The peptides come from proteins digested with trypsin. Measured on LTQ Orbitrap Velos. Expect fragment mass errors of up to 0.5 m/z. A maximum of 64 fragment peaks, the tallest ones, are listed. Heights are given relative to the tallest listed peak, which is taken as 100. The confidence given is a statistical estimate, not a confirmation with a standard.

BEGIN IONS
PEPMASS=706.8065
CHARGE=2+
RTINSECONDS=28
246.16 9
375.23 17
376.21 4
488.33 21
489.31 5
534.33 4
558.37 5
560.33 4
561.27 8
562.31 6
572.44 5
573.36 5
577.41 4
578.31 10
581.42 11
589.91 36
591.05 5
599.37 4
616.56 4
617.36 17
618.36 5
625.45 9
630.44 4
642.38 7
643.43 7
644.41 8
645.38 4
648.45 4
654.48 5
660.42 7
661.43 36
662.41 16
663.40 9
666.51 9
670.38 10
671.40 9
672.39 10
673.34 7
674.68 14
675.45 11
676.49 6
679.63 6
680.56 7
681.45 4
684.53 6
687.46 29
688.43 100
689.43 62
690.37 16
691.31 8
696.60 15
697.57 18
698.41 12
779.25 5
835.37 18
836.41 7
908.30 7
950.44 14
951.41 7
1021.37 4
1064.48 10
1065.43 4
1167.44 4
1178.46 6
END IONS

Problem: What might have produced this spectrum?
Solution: YANNDM(+15.99)AELEAR
Posterior probability: 99%

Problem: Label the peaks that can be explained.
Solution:
246.16 → y2
375.23 → y3
376.21 → y3 isotope
488.33 → y4
489.31 → y4 isotope
560.33 → b5-H2O
561.27 → b5-NH3
578.31 → b5
589.91 → y10++
599.37 → y5-H2O
617.36 → y5
618.36 → y5 isotope
625.45 → y11++
670.38 → y6-H2O
688.43 → y6
779.25 → b7-NH3
835.37 → y7
836.41 → y7 isotope
908.30 → b8-NH3
950.44 → y8
951.41 → y8 isotope
1021.37 → b9-NH3
1064.48 → y9
1065.43 → y9 isotope
1167.44 → b10
1178.46 → y10